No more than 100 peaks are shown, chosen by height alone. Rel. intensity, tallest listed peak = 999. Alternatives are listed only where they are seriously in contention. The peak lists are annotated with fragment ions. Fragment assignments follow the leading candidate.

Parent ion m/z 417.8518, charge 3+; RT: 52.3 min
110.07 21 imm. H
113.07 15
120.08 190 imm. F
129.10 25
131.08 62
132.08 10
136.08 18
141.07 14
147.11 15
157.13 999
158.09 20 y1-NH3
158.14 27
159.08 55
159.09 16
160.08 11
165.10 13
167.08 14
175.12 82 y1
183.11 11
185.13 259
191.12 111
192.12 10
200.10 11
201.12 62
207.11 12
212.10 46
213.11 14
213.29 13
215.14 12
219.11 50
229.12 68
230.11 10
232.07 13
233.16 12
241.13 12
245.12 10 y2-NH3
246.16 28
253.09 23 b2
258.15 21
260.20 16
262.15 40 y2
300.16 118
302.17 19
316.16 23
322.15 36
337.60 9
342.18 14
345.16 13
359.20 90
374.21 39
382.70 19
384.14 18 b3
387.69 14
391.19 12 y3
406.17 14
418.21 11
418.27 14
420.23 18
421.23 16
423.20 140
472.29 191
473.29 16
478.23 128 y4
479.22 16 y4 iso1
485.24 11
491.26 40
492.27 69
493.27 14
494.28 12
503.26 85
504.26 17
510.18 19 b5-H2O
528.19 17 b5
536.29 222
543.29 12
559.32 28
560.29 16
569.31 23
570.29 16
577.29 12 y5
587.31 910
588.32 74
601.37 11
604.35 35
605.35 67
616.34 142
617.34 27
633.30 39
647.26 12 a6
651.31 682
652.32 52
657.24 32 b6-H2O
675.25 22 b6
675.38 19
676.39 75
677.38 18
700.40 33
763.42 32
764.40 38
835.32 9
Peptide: DHMGSFVSESR - strong, 90%
Elemental formula: C51H78N16O19S; Error: -1.1 ppm; Bond coverage: 8 of 10; Organism: Mus musculus

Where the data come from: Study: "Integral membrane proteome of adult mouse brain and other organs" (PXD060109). The sample comes from Mus musculus. Experimental condition: genotype: wild type; material: kidney; extract: integral membrane fraction (carbonate-extracted); time: adult. enzyme=trypsin.